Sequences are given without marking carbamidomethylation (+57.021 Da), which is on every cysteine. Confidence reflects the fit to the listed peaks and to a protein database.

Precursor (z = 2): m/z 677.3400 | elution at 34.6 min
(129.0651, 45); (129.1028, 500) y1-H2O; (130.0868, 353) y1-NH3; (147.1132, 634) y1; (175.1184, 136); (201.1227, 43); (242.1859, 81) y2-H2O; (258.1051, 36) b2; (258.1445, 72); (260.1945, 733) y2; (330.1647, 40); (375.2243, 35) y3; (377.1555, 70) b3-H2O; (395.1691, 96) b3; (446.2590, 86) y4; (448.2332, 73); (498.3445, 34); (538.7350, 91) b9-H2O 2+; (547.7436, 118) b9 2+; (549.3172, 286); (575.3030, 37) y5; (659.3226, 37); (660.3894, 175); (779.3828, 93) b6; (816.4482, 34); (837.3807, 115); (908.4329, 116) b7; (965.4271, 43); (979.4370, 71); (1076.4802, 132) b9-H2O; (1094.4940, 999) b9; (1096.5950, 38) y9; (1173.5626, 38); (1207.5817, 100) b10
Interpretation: EQHLRDEADLK - very strong
Formula: C56H92N18O21
Calculated monoisotopic mass: 1352.6684 Da
Mass error: -2.2 ppm
Matched intensity: 78%
Bonds covered: 7 of 10
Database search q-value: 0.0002
Source protein: Sarcolemmal membrane-associated protein (Slmap, P0C219)
Location: 757-767
Taxon: Rattus norvegicus

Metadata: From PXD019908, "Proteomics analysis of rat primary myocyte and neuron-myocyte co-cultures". The sample derives from Rattus norvegicus. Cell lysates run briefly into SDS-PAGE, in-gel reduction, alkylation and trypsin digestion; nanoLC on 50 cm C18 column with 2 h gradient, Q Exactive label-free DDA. Sample details: material: neonatal cardiomyocyte and sympathetic neuron co-culture cells; treatment: co-culture with sympathetic stellate neurons. Digestion of the proteins employed trypsin. The mass spectrometer was Q Exactive.